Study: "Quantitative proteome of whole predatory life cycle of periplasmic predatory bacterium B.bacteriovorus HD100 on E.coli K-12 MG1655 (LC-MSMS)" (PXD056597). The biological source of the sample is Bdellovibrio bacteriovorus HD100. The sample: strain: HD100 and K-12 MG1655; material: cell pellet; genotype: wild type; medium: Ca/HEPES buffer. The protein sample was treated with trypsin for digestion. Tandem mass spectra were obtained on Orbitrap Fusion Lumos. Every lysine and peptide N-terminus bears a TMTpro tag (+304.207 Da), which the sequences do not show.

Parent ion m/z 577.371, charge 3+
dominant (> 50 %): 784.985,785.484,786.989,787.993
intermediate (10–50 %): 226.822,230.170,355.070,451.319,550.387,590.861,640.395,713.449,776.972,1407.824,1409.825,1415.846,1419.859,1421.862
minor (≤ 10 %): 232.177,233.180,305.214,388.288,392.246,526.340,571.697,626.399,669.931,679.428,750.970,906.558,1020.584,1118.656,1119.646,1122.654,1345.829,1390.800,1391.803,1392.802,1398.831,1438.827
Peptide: SKLNEVK, 90%
Chemical formula: C59[13C]21H139N13[15N]6O21
Calculated monoisotopic mass: 1729.0920 Da
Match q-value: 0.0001
Protein match: Hypothetical abductin-like protein (Bd0834, Q6MPL5)
Residues the ladder does not order: L3-N4
Identified fragments: 305.214 whole tag, 392.246 b1, 451.319 y1, 526.340 b4²⁺, 550.387 y2, 571.697 prec-NH3³⁺, 590.861 b5²⁺, 640.395 b6²⁺, 669.931 y6²⁺, 679.428 y3, 906.558 y5